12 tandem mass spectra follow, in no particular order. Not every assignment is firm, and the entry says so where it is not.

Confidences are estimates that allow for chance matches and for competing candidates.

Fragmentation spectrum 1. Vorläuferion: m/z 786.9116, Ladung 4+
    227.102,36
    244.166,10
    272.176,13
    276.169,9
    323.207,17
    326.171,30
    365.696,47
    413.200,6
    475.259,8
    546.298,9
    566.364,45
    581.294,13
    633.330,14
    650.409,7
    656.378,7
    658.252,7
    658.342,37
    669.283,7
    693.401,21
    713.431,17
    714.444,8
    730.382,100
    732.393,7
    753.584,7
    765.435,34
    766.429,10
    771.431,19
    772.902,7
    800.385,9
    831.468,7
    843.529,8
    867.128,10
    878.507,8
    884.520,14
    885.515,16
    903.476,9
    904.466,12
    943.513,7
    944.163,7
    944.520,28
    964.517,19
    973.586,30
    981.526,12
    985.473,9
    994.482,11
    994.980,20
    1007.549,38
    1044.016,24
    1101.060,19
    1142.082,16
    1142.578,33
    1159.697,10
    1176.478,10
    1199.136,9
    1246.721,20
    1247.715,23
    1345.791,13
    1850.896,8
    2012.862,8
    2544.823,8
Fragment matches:
276.169	y2
475.259	y4
546.298	y5
633.330	y6
730.382	y7
365.696	y7^2
944.520	y9
878.507	b8
1007.549	b9
1850.896	b15
994.482	b16^2
1044.016	b17^2
985.473	b16-H2O^2
1142.082	b19-H2O^2
1142.578	b19-NH3^2
994.980	b16^2 iso1
Potential peptides:
- RISPPVDLEYQYM[Oxidation]LEHVITLPSAAQTR via the M+1 peak [0.99]

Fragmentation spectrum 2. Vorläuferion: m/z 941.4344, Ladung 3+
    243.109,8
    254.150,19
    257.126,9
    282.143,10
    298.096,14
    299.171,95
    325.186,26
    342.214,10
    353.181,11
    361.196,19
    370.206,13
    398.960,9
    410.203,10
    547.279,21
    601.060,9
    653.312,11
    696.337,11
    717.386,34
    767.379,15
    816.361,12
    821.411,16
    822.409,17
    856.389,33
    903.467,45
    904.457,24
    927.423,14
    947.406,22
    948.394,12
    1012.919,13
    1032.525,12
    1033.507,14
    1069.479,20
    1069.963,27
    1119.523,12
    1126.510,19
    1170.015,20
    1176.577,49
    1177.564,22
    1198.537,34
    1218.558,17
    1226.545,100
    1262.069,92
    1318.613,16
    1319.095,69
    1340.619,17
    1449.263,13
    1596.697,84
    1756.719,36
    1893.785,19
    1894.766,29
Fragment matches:
361.196	y2
547.279	y3
717.386	y5
903.467	y6
1032.525	y7
1119.523	y8
1176.577	y9
1596.697	y12
1756.719	y13
1893.785	y14
947.406	y14^2
1012.919	y15^2
1069.479	y16^2
1226.545	y20^2
1262.069	y21^2
1318.613	y22^2
299.171	b3
370.206	b4
282.143	b3-NH3
353.181	b4-NH3
410.203	b5-NH3
653.312	b13-NH3^2
342.214	a4
298.096	internal-HC[Carbamidomethyl]
904.457	y6 iso1
1177.564	y9 iso1
1319.095	y22^2 iso1
1894.766	y14 iso1
Potential peptides:
- GQLAGGSLLMHC[Carbamidomethyl]PC[Carbamidomethyl]YGSEWGLWWR via the M+1 peak [0.99]

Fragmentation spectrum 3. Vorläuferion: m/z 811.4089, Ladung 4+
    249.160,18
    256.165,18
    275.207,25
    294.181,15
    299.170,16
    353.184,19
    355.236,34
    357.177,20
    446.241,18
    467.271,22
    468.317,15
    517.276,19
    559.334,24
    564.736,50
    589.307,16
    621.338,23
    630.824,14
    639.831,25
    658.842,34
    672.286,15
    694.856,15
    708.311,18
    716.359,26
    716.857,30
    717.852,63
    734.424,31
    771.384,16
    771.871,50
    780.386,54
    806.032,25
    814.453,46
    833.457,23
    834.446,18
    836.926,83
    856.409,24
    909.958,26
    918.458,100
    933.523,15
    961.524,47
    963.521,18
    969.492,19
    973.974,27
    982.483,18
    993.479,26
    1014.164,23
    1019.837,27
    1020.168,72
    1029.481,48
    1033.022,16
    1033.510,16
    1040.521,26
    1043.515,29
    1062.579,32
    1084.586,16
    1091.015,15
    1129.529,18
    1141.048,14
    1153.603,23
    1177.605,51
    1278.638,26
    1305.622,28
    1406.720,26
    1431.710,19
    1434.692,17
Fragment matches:
275.207	y2
621.338	y5
734.424	y6
1084.586	y9
658.842	y11^2
1431.710	y12
716.359	y12^2
780.386	y13^2
836.926	y14^2
918.458	y15^2
982.483	y16^2
1033.022	y17^2
1141.048	y19^2
1019.837	y26^3
1043.515	y27^3
256.165	b3
559.334	b5
814.453	b8
961.524	b9
1062.579	b10
1177.605	b11
589.307	b11^2
1278.638	b12
639.831	b12^2
1406.720	b13
1434.692	b25^2
517.276	y4-NH3
771.384	y13-H2O^2
771.871	y13-NH3^2
909.958	y15-NH3^2
973.974	y16-NH3^2
630.824	b12-H2O^2
694.856	b13-H2O^2
933.523	a9
357.177	internal-LQD
716.857	y12^2 iso1
1020.168	y26^3 iso1
1033.510	y17^2 iso1
Potential peptides:
- LAAFRPSAFTDTQYLQDTMNHVLSC[Carbamidomethyl]VKK via the M+1 peak [0.99]

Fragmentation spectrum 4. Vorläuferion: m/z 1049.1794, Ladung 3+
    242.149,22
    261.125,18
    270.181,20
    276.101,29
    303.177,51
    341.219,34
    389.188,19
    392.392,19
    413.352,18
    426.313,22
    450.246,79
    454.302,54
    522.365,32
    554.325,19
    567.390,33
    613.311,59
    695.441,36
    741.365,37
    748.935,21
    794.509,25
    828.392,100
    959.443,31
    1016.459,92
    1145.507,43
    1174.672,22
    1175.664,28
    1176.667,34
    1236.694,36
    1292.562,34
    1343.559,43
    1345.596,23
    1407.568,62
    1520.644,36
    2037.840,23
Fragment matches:
303.177	y2
450.246	y3
613.311	y4
741.365	y5
828.392	y6
959.443	y7
1016.459	y8
1145.507	y9
1292.562	y10
1407.568	y11
1520.644	y12
2037.840	y16
270.181	b3
341.219	b4
454.302	b5
567.390	b6
695.441	b7
794.509	b8
1236.694	b12
1343.559	y11-CH4SO
426.313	a5
242.149	internal-LQ
261.125	internal-LM[Oxidation]
276.101	internal-M[Oxidation]Q
389.188	internal-LM[Oxidation]Q
Potential peptides:
- VGLALLQVNQAELM[Oxidation]QLDM[Oxidation]EGMSQYFQR via the M+1 peak [0.99]

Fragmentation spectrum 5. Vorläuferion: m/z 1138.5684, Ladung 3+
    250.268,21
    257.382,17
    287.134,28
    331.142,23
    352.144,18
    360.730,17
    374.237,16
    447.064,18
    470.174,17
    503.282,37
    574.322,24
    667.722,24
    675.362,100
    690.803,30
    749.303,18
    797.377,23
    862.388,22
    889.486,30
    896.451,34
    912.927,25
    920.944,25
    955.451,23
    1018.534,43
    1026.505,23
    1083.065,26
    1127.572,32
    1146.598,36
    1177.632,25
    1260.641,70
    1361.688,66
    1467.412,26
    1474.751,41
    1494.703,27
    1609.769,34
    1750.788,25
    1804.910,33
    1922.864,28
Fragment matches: none made
Potential peptides: no reliable match

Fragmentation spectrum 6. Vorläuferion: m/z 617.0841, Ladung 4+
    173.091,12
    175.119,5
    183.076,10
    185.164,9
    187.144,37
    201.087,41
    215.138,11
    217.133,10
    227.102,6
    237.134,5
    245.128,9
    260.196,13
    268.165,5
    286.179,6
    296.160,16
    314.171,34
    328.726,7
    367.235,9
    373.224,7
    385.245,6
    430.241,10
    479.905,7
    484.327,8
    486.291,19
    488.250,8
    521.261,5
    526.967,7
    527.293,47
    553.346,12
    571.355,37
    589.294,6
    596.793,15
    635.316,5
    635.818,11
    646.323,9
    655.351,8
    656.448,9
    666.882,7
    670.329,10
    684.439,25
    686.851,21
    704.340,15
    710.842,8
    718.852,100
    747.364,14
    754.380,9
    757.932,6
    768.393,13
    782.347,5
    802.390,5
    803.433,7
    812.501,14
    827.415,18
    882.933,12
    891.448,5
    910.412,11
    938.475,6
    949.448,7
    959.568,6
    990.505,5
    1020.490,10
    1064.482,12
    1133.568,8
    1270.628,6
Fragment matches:
260.196	y2
486.291	y4
646.323	y5
747.364	y6
1020.490	y8
1133.568	y9
1270.628	y10
635.818	y10^2
704.340	y11^2
827.415	y13^2
891.448	y14^2
484.327	b4
571.355	b5
286.179	b5^2
684.439	b6
812.501	b7
959.568	b8
666.882	b11^2
803.433	b13^2
990.505	b16^2
882.933	y14-NH3^2
553.346	b5-H2O
656.448	a6
488.250	internal-IC[Carbamidomethyl]IT
521.261	internal-FVHH
Potential peptides:
- LRTLSLQFVHHIC[Carbamidomethyl]ITC[Carbamidomethyl]PEIK [0.99]

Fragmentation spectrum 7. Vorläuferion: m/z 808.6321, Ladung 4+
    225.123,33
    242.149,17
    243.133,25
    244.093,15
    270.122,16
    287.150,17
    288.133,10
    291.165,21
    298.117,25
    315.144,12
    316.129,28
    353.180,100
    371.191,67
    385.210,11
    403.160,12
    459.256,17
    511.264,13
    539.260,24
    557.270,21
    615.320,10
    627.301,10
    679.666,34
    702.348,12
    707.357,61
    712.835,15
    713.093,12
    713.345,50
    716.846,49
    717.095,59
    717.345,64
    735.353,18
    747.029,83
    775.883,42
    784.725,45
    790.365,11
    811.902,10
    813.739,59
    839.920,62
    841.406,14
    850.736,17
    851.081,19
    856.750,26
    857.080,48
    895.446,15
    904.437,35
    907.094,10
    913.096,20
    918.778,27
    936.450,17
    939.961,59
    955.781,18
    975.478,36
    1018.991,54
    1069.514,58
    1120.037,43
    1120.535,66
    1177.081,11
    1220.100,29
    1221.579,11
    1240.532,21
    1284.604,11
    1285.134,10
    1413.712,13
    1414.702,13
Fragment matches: none made
Potential peptides: no reliable match

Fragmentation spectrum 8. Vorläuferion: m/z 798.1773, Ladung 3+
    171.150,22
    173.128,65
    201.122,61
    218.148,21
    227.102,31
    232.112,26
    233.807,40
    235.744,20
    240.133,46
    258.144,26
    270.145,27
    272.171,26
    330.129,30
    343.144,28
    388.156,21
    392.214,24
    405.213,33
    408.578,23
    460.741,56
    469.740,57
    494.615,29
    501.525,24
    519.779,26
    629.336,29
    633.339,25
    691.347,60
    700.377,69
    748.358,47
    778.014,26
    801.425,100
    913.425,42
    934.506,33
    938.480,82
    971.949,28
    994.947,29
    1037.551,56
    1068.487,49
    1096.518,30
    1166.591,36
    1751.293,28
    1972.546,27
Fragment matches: none made
Potential peptides: unidentified

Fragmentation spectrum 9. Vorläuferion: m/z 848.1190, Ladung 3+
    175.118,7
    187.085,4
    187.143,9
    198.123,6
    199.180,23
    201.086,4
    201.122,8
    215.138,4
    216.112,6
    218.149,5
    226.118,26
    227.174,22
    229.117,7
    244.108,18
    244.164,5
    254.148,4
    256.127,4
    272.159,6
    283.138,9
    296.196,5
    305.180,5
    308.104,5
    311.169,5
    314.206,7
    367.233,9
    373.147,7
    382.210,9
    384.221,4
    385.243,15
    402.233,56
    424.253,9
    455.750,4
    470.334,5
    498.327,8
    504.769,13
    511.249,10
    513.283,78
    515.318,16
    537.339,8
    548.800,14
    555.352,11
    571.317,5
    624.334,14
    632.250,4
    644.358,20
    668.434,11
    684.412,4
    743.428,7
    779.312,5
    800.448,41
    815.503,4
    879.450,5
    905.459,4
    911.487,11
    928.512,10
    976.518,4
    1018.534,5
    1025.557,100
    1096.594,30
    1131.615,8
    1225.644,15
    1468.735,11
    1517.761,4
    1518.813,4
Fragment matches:
218.149	y2
305.180	y3
402.233	y4
515.318	y5
644.358	y6
743.428	y7
800.448	y8
928.512	y9
1025.557	y10
513.283	y10^2
1096.594	y11
548.800	y11^2
1225.644	y12
1468.735	y14
227.174	b2
314.206	b3
385.243	b4
498.327	b5
555.352	b6
668.434	b7
815.503	b8
1131.615	b11
1517.761	b14
201.122	y2-NH3
384.221	y4-H2O
911.487	y9-NH3
455.750	y9-H2O^2
504.769	y10-NH3^2
296.196	b3-H2O
367.233	b4-H2O
537.339	b6-H2O
199.180	a2
470.334	a5
198.123	internal-PQ-CO
201.086	internal-EA
216.112	internal-GW-CO
226.118	internal-PQ
229.117	internal-VE
244.108	internal-GW
254.148	internal-LSA-H2O
256.127	internal-PSA
272.159	internal-LSA
283.138	internal-PQG
308.104	internal-FC[Carbamidomethyl]
373.147	internal-GWE
382.210	internal-PQGV
511.249	internal-PQGVE
624.334	internal-PQGVEL
Potential peptides:
- LLSALGLFC[Carbamidomethyl]VGWEAPQGVELPSAK [0.99]

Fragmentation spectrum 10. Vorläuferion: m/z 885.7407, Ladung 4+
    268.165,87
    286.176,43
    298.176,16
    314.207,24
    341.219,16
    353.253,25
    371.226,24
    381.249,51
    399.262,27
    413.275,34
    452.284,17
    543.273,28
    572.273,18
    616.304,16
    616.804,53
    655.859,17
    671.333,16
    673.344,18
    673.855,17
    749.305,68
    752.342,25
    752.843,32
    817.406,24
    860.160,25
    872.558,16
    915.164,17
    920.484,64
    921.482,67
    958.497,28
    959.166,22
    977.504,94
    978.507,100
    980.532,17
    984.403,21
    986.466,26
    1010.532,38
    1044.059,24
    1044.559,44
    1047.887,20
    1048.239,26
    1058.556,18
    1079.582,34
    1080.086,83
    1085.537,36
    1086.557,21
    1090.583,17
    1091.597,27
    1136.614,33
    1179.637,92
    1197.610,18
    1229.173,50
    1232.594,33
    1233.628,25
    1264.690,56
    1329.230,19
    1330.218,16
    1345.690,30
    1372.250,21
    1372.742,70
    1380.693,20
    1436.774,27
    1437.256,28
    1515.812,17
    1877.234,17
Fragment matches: none made
Potential peptides: none found

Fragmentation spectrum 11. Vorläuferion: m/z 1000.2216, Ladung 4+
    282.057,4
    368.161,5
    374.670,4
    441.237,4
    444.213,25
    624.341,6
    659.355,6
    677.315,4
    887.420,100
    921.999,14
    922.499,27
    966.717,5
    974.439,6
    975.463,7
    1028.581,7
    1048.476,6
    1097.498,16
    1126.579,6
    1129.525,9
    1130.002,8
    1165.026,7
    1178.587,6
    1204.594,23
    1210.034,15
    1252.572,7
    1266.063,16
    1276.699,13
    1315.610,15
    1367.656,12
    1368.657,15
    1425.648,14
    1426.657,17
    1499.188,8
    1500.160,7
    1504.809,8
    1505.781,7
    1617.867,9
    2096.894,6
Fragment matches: none made
Potential peptides: none found

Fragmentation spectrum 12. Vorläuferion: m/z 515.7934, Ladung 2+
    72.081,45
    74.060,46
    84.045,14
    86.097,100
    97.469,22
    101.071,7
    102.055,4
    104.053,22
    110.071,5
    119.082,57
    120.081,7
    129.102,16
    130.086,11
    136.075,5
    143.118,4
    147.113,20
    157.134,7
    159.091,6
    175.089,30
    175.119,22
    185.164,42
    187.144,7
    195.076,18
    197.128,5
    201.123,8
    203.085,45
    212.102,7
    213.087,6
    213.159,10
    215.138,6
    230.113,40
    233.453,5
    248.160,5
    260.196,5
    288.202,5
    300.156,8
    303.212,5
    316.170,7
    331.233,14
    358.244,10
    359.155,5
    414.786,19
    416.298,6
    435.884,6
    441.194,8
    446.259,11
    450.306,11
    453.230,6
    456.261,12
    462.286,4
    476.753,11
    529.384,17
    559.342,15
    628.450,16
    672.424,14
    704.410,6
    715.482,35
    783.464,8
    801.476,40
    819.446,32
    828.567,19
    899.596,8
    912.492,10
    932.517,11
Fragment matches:
147.113	y1
260.196	y2
331.233	y3
446.259	y4
559.342	y5
672.424	y6
801.476	y7
230.113	b2
359.155	b3
129.102	y1-H2O
130.086	y1-NH3
783.464	y7-H2O
456.261	y8-H2O^2
212.102	b2-H2O
213.087	b2-NH3
74.060	a1
300.156	internal-LDA
84.045	E-H2O immonium
86.097	L/I immonium
101.071	Q immonium
102.055	E immonium
Potential peptides:
- TQEILDALK [0.90]
- [Acetyl]-WSSLRALR [0.05]

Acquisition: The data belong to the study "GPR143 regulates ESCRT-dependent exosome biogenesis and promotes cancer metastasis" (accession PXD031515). The sample analysed here came from Homo sapiens. The peptides were measured on Q Exactive.